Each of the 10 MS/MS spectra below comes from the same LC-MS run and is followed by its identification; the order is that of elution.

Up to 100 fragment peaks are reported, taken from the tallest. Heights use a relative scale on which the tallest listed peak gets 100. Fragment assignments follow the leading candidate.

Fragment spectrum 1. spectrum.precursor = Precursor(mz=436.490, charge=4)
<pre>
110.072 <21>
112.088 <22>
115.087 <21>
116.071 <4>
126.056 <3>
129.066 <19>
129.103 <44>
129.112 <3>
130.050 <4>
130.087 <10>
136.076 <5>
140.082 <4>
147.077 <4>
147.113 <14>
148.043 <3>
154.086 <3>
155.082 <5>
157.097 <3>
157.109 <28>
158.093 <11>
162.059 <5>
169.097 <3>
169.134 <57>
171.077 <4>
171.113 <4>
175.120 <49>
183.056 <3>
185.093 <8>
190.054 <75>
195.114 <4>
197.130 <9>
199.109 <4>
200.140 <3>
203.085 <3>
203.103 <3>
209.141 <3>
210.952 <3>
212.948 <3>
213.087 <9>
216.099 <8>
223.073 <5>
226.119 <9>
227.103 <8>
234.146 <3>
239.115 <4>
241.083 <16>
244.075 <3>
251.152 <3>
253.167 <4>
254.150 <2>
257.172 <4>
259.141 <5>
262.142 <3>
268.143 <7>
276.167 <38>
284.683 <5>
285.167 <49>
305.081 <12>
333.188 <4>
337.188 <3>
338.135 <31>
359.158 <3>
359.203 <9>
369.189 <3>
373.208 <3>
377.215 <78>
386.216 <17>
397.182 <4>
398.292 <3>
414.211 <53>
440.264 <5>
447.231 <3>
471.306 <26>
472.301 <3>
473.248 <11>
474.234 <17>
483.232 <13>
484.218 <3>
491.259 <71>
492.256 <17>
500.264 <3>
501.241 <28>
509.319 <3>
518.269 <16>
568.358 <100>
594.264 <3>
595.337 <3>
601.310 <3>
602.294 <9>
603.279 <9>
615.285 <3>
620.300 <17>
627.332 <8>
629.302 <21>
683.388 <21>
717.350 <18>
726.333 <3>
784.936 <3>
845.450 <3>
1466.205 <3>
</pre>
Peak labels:
175.120	y1 +R
276.167	y2 +T
377.215	y3 +T
491.259	y4 +N
620.300	y5 +E
717.350	y6 +P
845.450	y7 +K
333.188	y11^4
285.167	b2 +RQ
414.211	b3 +E
501.241	b4 +S
629.302	b5 +Q
157.109	y1-18
158.093	y1-17
259.141	y2-17
359.203	y3-18
473.248	y4-18
474.234	y4-17
602.294	y5-18
603.279	y5-17
268.143	b2-17
397.182	b3-17
483.232	b4-18
484.218	b4-17
129.112	a1
257.172	a2
386.216	a3
601.310	a5
185.093	int TT-18
199.109	int PE-28
203.103	int TT
216.099	int SQ
227.103	int PE
112.088	immonium R-17
Proposed sequence: RQESQLRKPENTTR
Certainty: very strong, 99%

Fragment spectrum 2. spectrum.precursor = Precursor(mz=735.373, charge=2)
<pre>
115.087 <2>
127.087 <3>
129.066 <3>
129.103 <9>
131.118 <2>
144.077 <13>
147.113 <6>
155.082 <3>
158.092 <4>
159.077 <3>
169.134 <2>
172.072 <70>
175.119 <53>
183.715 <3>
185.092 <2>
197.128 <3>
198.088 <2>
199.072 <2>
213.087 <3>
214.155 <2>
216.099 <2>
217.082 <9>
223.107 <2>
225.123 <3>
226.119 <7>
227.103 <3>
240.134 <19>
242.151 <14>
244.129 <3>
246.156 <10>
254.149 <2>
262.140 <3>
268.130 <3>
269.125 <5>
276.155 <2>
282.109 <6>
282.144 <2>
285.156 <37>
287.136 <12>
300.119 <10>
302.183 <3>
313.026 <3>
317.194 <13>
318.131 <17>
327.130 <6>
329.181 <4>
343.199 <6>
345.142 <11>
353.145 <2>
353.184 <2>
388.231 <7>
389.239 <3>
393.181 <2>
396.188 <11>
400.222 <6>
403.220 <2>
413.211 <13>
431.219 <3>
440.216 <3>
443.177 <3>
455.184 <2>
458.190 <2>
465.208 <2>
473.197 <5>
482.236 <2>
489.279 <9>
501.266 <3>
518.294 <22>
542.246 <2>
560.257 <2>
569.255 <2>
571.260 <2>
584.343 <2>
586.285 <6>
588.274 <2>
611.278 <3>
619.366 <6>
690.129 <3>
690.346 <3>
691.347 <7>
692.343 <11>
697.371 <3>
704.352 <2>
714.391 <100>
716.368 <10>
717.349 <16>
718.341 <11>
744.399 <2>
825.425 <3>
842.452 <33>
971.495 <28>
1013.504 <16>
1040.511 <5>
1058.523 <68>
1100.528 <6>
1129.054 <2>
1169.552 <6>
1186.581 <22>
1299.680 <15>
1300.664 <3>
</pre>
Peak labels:
175.119	y1 +R
246.156	y2 +A
317.194	y3 +A
388.231	y4 +A
489.279	y5 +T
714.391	y7 +PQ
842.452	y8 +Q
971.495	y9 +E
1058.523	y10 +S
1186.581	y11 +Q
158.092	y1-17
825.425	y8-17
413.211	y8-17^2
1040.511	y10-18
1169.552	y11-17
198.088	int QS-18
199.072	int SE-18
214.155	int LQ-28
216.099	int QS
217.082	int SE
226.119	int QP
242.151	int LQ
244.129	int TAA
327.130	int QSE-18
329.181	int LQS
345.142	int QSE
473.197	int QSEQ
Proposed sequence: [+42.0106]-QLQSEQPQTAAAR
Certainty: very strong, 99%

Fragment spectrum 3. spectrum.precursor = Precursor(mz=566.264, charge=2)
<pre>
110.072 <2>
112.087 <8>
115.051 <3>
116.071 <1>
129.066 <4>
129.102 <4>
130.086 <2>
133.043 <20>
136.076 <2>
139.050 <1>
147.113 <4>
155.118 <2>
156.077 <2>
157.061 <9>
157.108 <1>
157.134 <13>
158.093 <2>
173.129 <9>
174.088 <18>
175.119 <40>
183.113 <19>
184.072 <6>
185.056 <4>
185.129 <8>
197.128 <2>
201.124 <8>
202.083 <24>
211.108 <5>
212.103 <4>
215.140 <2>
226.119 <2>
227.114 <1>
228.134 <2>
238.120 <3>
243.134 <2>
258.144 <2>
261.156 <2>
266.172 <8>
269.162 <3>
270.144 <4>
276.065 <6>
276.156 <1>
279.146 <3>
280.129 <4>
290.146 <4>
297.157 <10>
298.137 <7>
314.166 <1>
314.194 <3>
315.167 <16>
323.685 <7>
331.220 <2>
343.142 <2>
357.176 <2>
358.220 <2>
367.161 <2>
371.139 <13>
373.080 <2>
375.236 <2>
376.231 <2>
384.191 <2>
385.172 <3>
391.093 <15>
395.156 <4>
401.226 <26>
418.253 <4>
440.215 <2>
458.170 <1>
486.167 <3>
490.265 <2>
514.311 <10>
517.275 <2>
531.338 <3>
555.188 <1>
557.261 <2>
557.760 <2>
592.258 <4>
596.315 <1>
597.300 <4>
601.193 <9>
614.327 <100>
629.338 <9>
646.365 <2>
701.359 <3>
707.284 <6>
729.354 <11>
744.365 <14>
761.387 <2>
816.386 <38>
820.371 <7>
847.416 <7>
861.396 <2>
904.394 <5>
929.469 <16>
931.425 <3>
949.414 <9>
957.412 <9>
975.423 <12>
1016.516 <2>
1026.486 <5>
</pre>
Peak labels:
175.119	y1 +R
290.146	y2 +D
517.275	y4 +NI
614.327	y5 +P
729.354	y6 +D
816.386	y7 +S
929.469	y8 +L
202.083	b2 +NS
315.167	b3 +L
157.108	y1-18
158.093	y1-17
596.315	y5-18
597.300	y5-17
184.072	b2-18
185.056	b2-17
297.157	b3-18
298.137	b3-17
384.191	b4-18
385.172	b4-17
174.088	a2
557.261	parent-17^2
173.129	int SL-28
183.113	int SL-18
201.124	int SL
212.103	int PN
228.134	int NI
440.215	int DPNI
112.087	immonium R-17
557.760	parent-17^2 13C
Proposed sequence: NSLSDPNIDR via the M+1 peak
Certainty: strong, 90%

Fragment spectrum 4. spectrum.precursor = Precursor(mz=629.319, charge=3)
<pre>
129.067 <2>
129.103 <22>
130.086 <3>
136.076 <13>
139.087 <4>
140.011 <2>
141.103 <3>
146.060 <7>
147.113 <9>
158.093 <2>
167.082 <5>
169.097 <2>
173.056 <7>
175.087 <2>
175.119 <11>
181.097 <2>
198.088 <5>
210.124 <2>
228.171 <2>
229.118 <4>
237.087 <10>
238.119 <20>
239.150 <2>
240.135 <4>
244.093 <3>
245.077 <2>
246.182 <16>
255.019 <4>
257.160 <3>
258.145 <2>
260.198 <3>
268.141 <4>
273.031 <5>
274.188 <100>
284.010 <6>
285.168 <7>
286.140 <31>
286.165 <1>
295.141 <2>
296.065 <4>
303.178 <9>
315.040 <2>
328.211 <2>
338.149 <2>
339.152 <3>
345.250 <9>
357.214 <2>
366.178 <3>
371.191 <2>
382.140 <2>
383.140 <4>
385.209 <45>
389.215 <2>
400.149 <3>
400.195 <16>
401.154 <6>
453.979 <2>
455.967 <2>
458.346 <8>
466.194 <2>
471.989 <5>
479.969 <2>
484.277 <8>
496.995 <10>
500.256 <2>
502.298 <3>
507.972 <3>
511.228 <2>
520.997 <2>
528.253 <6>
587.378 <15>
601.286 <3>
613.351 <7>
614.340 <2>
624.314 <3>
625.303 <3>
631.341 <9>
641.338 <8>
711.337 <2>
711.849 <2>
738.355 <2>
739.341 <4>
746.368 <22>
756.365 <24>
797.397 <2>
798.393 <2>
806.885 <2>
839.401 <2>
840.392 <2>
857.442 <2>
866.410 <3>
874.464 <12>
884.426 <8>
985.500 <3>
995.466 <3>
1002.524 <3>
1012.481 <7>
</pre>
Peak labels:
175.119	y1 +R
274.188	y2 +V
389.215	y3 +D
502.298	y4 +L
631.341	y5 +E
746.368	y6 +D
874.464	y7 +K
1002.524	y8 +Q
285.168	b2 +QR
400.195	b3 +N[+0.9840]
528.253	b5 +GA
641.338	b6 +L
756.365	b7 +D
884.426	b8 +Q
1012.481	b9 +Q
806.885	b14^2
158.093	y1-17
257.160	y2-17
857.442	y7-17
985.500	y8-17
268.141	b2-17
511.228	b5-17
624.314	b6-17
738.355	b7-18
739.341	b7-17
866.410	b8-18
500.256	a5
129.067	int GA
173.056	int N[+0.9840]G
229.118	int LD
244.093	int DQ
245.077	int DE
Proposed sequence: QRN[+0.9840]GALDQQKDELDVR
Certainty: very strong, 99%

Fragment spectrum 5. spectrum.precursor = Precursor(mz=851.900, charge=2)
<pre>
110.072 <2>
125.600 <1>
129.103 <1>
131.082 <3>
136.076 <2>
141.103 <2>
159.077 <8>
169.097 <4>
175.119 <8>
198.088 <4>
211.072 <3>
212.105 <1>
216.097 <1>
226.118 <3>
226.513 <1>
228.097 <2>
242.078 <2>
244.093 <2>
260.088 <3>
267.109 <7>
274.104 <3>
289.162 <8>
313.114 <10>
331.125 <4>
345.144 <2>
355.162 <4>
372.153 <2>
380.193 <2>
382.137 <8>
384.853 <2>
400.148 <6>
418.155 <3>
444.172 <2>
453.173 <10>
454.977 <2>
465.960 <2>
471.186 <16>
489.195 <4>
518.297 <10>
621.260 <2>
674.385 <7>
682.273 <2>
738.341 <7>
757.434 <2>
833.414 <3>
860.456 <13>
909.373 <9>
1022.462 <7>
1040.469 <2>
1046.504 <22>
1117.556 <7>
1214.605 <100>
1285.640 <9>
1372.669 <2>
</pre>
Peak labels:
175.119	y1 +R
518.297	y4 +TLQ[+0.9840]
674.385	y6 +GV
860.456	y8 +GE
1046.504	y10 +GE
1117.556	y11 +A
1214.605	y12 +P
1285.640	y13 +A
1372.669	y14 +S
159.077	b2 +SA
274.104	b3 +D
331.125	b4 +G
418.155	b5 +S
489.195	b6 +A
313.114	b4-18
400.148	b5-18
471.186	b6-18
131.082	a2
141.103	int AP-28
169.097	int AP
198.088	int GSA-18
216.097	int GSA
226.118	int PAG
242.078	int DGS-18
244.093	int ADG
260.088	int DGS
355.162	int PAGE
Proposed sequence: SADGSAPAGEGEGVTLQ[+0.9840]R
Certainty: very strong, 99%

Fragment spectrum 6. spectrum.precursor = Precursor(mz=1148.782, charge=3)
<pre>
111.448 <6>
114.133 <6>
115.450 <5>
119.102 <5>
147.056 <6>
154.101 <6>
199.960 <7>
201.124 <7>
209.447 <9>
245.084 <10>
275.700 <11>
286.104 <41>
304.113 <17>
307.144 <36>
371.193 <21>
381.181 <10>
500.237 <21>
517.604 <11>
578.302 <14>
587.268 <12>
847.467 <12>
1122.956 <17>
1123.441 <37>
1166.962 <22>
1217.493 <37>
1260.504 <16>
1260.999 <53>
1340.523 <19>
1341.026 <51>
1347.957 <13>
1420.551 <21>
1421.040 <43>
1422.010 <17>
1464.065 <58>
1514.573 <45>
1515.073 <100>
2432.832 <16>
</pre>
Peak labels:
307.144	y2 +C[+57.0215]K
578.302	y5 +ASL
1122.956	y20^2
1260.504	y23^2 +STS
1340.523	y24^2 +C[+57.0215]
1420.551	y25^2 +C[+57.0215]
1464.065	y26^2 +S
1514.573	y27^2 +T
304.113	b3 +ESS
1123.441	y10-17
286.104	b3-18
500.237	b5-18
587.268	b6-18
201.124	int SI
1341.026	y24^2 13C
1515.073	y27^2 13C
Proposed sequence: ESSITSC[+57.0215]C[+57.0215]STSSC[+57.0215]DADDEGVRGTC[+57.0215]EDASLC[+57.0215]K
Certainty: strong, 90%

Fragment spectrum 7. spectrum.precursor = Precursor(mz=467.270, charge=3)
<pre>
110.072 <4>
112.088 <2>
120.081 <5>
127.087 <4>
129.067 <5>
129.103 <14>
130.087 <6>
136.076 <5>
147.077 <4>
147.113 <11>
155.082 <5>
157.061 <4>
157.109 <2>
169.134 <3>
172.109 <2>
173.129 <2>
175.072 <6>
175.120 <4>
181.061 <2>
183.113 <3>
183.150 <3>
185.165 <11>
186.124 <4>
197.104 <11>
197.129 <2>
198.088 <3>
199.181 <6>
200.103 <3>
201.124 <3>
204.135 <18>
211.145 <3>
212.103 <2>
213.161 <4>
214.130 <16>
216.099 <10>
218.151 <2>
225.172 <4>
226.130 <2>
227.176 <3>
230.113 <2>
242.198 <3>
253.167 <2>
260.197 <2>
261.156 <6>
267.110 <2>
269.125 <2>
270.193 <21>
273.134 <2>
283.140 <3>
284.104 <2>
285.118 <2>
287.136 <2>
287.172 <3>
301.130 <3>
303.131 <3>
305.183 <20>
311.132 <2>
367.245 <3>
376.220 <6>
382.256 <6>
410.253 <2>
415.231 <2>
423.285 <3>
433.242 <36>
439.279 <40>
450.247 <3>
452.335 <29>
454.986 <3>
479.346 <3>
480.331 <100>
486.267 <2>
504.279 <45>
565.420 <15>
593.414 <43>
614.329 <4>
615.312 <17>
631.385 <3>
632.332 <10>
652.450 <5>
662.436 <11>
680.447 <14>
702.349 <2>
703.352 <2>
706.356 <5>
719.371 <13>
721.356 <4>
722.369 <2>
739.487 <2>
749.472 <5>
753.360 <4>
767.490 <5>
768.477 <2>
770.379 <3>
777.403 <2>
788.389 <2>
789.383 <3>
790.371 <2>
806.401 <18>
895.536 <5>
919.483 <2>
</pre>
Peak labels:
147.113	y1 +K
204.135	y2 +G
305.183	y3 +T
376.220	y4 +A
433.242	y5 +G
504.279	y6 +A
632.332	y7 +Q
719.371	y8 +S
806.401	y9 +S
919.483	y10 +L
270.193	b2 +RL
367.245	b3 +P
480.331	b4 +I
593.414	b5 +L
680.447	b6 +S
895.536	b8 +SQ
129.103	y1-18
130.087	y1-17
186.124	y2-18
287.172	y3-18
415.231	y5-18
486.267	y6-18
614.329	y7-18
615.312	y7-17
702.349	y8-17
788.389	y9-18
789.383	y9-17
253.167	b2-17
127.087	b2-17^2
175.120	b3-18^2
662.436	b6-18
749.472	b7-18
242.198	a2
452.335	a4
565.420	a5
652.450	a6
129.067	int AG
147.077	int SS-28
157.061	int SS-18
172.109	int QA-28
173.129	int LS-28
175.072	int SS
183.113	int LS-18
183.150	int LP-28
198.088	int SQ-18
199.181	int IL-28
200.103	int QA
201.124	int LS
211.145	int LP
212.103	int GAT-18
216.099	int SQ
227.176	int IL
230.113	int GAT
269.125	int SQA-18
285.118	int SSQ-18
287.136	int SQA
303.131	int SSQ
112.088	immonium R-17
703.352	y8-17 13C
Proposed sequence: RLPILSSQAGATGK via the M+1 peak
Certainty: strong, 90%

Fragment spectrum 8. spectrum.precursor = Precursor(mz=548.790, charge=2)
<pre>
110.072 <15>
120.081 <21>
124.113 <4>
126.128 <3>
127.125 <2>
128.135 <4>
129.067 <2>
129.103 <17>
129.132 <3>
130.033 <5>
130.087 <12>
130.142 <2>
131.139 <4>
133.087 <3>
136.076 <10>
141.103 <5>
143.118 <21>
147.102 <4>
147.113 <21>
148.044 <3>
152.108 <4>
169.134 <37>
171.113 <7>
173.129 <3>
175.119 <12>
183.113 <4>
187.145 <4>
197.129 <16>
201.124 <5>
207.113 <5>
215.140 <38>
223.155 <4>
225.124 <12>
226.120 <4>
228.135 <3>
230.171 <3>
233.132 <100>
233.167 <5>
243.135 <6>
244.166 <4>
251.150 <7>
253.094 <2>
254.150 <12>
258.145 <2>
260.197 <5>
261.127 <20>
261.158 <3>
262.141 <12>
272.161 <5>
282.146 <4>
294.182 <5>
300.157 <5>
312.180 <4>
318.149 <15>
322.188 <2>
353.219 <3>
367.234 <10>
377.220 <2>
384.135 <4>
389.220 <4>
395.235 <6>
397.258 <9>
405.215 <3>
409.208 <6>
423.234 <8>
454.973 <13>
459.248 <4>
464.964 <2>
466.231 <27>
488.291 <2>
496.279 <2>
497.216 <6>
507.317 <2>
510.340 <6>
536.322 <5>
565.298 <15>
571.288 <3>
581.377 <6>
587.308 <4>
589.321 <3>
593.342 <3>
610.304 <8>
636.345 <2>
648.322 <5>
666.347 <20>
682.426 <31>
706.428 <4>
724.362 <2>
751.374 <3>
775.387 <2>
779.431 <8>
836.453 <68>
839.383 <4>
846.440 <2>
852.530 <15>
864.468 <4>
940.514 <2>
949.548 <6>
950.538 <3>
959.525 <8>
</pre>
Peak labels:
147.113	y1 +K
262.141	y2 +D
409.208	y3 +F
466.231	y4 +G
565.298	y5 +V
666.347	y6 +T
779.431	y7 +L
836.453	y8 +G
261.127	b2 +M[+15.9949]I
318.149	b3 +G
129.103	y1-18
130.087	y1-17
197.129	b2-64
254.150	b3-64
367.234	b4-64
233.132	a2
258.145	int TVG
272.161	int GLT
405.215	int TVGF
120.081	immonium F
Proposed sequence: M[+15.9949]IGLTVGFDK
Certainty: very strong, 99%

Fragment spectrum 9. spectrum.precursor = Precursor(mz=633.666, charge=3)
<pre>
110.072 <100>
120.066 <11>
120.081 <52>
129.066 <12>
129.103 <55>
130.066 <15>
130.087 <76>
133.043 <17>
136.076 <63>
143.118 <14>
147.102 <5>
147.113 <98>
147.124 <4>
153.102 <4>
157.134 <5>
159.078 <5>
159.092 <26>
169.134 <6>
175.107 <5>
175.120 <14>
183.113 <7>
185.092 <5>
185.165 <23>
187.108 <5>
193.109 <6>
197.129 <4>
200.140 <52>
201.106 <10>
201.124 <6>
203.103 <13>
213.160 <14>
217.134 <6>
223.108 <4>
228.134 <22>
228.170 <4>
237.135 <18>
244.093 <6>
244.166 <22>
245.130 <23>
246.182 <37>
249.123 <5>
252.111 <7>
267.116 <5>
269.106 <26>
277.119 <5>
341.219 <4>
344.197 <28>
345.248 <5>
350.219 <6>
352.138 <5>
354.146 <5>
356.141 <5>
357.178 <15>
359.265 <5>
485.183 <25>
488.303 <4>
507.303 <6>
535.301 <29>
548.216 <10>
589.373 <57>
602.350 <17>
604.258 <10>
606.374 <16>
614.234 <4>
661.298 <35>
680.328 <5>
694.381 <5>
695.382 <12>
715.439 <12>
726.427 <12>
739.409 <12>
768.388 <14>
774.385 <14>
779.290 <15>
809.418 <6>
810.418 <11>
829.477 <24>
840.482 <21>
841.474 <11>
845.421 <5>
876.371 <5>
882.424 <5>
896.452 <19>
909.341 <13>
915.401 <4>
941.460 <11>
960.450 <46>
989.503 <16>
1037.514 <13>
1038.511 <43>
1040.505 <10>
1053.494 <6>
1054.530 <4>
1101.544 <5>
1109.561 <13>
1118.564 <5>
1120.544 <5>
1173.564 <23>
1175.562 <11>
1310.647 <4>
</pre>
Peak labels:
147.113	y1 +K
246.182	y2 +V
345.248	y3 +V
589.373	y5 +PF
726.427	y6 +H
840.482	y7 +N
548.216	b4
661.298	b5 +I
774.385	b6 +L
845.421	b7 +A
960.450	b8 +D
1173.564	b10 +VN
129.103	y1-18
130.087	y1-17
228.170	y2-18
896.452	b8-64
1109.561	b10-64
344.197	int PFV
110.072	immonium H
120.081	immonium F
Proposed sequence: M[+15.9949]ERDILADVNHPFVVK
Certainty: very strong, 99%

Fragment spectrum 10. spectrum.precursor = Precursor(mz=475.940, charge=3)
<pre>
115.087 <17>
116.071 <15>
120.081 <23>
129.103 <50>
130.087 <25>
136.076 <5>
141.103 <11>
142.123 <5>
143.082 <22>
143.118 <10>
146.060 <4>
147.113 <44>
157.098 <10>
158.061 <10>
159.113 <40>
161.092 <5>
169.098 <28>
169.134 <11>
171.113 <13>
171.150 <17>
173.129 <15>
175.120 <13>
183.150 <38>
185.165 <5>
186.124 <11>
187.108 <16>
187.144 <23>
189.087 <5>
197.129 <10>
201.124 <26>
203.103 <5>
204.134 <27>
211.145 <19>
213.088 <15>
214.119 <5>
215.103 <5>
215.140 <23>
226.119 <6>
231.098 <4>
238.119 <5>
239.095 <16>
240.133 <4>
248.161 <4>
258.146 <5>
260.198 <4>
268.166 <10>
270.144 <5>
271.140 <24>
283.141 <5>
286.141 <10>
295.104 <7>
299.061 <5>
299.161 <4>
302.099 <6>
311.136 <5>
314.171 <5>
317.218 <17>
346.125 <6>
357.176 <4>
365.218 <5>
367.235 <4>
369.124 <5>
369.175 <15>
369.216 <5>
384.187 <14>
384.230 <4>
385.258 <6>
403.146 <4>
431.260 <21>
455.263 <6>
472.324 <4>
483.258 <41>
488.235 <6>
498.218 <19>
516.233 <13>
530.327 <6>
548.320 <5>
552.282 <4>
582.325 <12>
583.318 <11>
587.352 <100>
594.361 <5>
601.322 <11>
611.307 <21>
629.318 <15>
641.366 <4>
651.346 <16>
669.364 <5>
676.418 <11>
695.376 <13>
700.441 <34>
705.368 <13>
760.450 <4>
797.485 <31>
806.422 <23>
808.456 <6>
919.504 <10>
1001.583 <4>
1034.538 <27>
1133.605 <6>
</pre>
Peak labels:
147.113	y1 +K
204.134	y2 +G
317.218	y3 +L
159.113	y3^2
431.260	y4 +N
530.327	y5 +V
587.352	y6 +G
700.441	y7 +L
797.485	y8 +P
215.140	b2 +LT
516.233	b5 +EDG
629.318	b6 +L
129.103	y1-18
130.087	y1-17
186.124	y2-18
187.108	y2-17
197.129	b2-18
498.218	b5-18
611.307	b6-18
187.144	a2
488.235	a5
601.322	a6
268.166	int GLP
271.140	int GVN
286.141	int DGL
302.099	int EDG
346.125	int TED
367.235	int PLGV
403.146	int TEDG
594.361	int PLGVNL
Proposed sequence: LTEDGLPLGVNLGK
Certainty: very strong, 99%

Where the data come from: This one is from Homo sapiens. Experimental condition: strain: HEK293T; material: cells; method: Q Exactive, data-dependent MS/MS. Proteins were digested with trypsin. Fragmentation mode: HCD.